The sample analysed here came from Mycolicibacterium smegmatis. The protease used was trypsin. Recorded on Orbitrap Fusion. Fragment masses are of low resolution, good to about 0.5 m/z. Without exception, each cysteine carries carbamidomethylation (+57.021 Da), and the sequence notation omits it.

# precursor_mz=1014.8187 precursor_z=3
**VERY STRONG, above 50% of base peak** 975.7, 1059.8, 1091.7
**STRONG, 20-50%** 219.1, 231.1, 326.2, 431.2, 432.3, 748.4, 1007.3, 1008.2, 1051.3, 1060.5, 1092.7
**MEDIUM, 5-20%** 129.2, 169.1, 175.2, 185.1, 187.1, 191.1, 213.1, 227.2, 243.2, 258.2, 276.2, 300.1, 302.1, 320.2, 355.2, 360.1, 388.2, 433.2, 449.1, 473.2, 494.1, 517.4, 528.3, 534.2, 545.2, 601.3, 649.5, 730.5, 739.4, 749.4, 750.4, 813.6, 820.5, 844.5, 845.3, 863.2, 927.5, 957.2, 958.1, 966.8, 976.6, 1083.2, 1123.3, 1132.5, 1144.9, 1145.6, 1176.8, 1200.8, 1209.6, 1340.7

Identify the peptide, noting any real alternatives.
AFTEIEGLPAPEVFHM(ox)NEGHAGFLGAER
Probability: 99%

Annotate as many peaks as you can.
175.2: y1, 432.3: y4, 545.2: y5, 749.4: y7, 820.5: y8, 1091.7: y20++, 1176.8: y22++, 219.1: b2, 320.2: b3, 449.1: b4, 748.4: b7, 528.3: y5-NH3, 302.1: b3-H2O, 191.1: a2, 534.2: a5, 431.2: b4-H2O or b8++

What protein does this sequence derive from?
glycogen phosphorylase (MSMEG_4915, A0R1Y2), residues 267 to 294.

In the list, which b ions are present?
b2, b3, b4 and b7.

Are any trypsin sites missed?
Missed cleavages: none.

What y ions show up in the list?
y1, y4, y5, y7, y8, y20 and y22.